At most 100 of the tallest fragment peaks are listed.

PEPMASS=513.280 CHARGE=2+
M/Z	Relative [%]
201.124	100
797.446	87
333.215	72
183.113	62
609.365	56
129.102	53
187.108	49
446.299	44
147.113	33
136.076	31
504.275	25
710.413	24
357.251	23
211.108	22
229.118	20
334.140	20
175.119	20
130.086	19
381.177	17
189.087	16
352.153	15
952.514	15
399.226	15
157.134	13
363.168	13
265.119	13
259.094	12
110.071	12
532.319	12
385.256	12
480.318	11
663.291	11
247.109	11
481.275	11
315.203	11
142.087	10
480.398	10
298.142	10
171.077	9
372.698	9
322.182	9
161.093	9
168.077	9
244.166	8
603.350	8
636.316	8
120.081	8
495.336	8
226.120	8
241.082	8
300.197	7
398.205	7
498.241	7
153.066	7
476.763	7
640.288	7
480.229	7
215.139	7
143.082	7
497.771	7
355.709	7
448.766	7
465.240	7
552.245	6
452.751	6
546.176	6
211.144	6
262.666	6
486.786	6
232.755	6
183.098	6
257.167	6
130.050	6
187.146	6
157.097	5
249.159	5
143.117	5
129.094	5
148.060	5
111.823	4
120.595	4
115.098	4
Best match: EVSTYIK(cm)K
Conf.: moderate
Could also be: none in contention
Observed mass: 1024.545 Da
Peaks accounted for: y1+ = 147.113; y2+ = 333.215; y3+ = 446.299; y4+ = 609.365; y5+ = 710.413; y5++ = 355.709; y6+ = 797.446; y6++ = 399.226; y7++ = 448.766; b2+ = 229.118; y1-H2O+ = 129.102; y1-NH3+ = 130.086; y2-H2O+ = 315.203; b2-H2O+ = 211.108; b3-H2O+ = 298.142; a2+ = 201.124; p-H2O++ = 504.275; internal-ST-CO = 161.093; internal-ST-H2O = 171.077; internal-VS = 187.108; internal-ST = 189.087; internal-TY-H2O = 247.109; internal-TY = 265.119; internal-STY-H2O = 334.140; internal-STY = 352.153; internal-STYI = 465.240; imm(Y) = 136.076

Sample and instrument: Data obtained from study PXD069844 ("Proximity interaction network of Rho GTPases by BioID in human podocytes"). In terms of species, the sample is from Homo sapiens. Conditions of this sample: material: immortalized podocytes, streptavidin pulldown; treatment: BioID bait Cdc42; genotype: wild type. The protease used was trypsin. Instrument used: Orbitrap Fusion.